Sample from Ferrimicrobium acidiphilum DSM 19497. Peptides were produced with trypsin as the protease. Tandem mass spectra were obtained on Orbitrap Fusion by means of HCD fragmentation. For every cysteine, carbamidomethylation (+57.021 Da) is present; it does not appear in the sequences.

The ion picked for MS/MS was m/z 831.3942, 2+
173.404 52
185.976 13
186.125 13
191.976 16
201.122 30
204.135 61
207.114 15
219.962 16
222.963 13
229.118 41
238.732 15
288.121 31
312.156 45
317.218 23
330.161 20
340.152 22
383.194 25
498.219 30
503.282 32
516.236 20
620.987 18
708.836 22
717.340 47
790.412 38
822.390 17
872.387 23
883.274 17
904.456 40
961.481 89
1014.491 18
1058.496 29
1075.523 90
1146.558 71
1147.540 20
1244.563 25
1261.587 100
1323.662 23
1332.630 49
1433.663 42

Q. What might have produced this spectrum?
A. EVTADANGNGMVDAIGK (confidence 0.99)

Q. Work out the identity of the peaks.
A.
- 1261.587: y13
- 1075.523: y11
- 961.481: y10
- 1146.558: y12
- 204.135: y2
- 1332.630: y14
- 717.340: y15(2+)
- 312.156: b3-H2O
- 1433.663: y15
- 229.118: b2
- 904.456: y9
- 790.412: y8
- 503.282: y5
- 288.121: internal TAD
- 201.122: a2
- 498.219: b5-H2O
- 1058.496: y11-NH3
- 383.194: b4-H2O
- 1244.563: y13-NH3
- 317.218: y3
- 516.236: b5
- 822.390: prec-H2O(2+)
- 186.125: y2-H2O

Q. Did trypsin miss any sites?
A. None present.

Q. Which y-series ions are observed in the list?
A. y2, y3, y5, y8, y9, y10, y11, y12, y13, y14 and y15.